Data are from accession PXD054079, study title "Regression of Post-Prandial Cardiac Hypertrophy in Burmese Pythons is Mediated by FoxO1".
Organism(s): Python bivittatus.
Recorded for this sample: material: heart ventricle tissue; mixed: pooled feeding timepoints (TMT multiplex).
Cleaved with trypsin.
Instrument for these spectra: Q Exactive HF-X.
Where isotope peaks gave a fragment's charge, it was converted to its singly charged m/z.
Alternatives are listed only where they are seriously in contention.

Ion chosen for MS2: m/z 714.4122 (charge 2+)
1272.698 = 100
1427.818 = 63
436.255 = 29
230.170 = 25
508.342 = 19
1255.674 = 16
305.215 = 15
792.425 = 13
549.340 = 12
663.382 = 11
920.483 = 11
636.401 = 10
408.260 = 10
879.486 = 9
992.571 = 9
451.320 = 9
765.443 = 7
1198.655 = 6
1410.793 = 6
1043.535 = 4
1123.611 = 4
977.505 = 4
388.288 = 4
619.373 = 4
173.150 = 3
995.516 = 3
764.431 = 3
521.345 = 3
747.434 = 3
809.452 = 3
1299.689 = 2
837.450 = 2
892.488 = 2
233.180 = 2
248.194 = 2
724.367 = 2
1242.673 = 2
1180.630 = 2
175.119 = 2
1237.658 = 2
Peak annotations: 451.320: y1; 508.342: y2; 636.401: y3; 765.443: y4; 879.486: y5; 992.571: y6; 436.255: b1; 549.340: b2; 663.382: b3; 792.425: b4; 920.483: b5; 977.505: b6; 619.373: y3-NH3; 747.434: y4-H2O; 408.260: a1; 521.345: a2; 764.431: a4; 892.488: a5; 1427.818: p; 305.215: tag ion
Assignment: (tmtpro)-MLNEQGK(tmtpro)
Reliability: near certain
Calculated mass: 1426.8099 Da
Error: -0.1 ppm
Explained intensity: 56%
Bond coverage: 6 of 6
From protein: NAD(P) transhydrogenase, mitochondrial (LOC103052898, A0A9F2NHG5)
Protein positions: 946-952
Organism: Python bivittatus
Precursor neutral mass: 1426.810 Da
Residues the ladder does not order: none